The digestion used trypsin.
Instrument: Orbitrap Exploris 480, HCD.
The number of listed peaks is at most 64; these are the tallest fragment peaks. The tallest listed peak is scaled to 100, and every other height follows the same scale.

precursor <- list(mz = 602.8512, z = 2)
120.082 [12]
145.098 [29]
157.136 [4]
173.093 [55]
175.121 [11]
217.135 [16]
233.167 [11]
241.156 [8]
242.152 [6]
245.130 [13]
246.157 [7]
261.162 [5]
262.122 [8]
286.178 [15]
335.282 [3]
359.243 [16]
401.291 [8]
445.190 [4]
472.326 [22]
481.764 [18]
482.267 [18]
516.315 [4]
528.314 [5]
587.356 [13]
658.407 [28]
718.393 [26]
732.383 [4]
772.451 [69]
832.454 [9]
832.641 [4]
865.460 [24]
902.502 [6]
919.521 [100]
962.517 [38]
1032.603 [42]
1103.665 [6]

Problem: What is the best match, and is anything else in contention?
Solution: TAIFNWLLAR
Confidence: firm

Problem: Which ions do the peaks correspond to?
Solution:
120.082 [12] F immonium
145.098 [29] a2
157.136 [4] ?
173.093 [55] b2
175.121 [11] y1
217.135 [16] ?
233.167 [11] internal IF-CO
241.156 [8] ?
242.152 [6] ?
245.130 [13] ?
246.157 [7] y2
261.162 [5] internal IF
262.122 [8] internal FN
286.178 [15] b3
335.282 [3] ?
359.243 [16] y3
401.291 [8] ?
445.190 [4] ?
472.326 [22] y4
481.764 [18] ?
482.267 [18] ?
516.315 [4] ?
528.314 [5] ?
587.356 [13] ?
658.407 [28] y5
718.393 [26] ?
732.383 [4] ?
772.451 [69] y6
832.454 [9] ?
832.641 [4] ?
865.460 [24] ?
902.502 [6] y7-NH3
919.521 [100] y7
962.517 [38] ?
1032.603 [42] y8
1103.665 [6] ?
Further peaks fit a co-eluting peptide: GALPFMADLLR, 2+, precursor 602.34. Ions: b3 242.152, y3 401.291, y4 516.315, y5 587.356, y6 718.393, y7 865.460, y8 962.517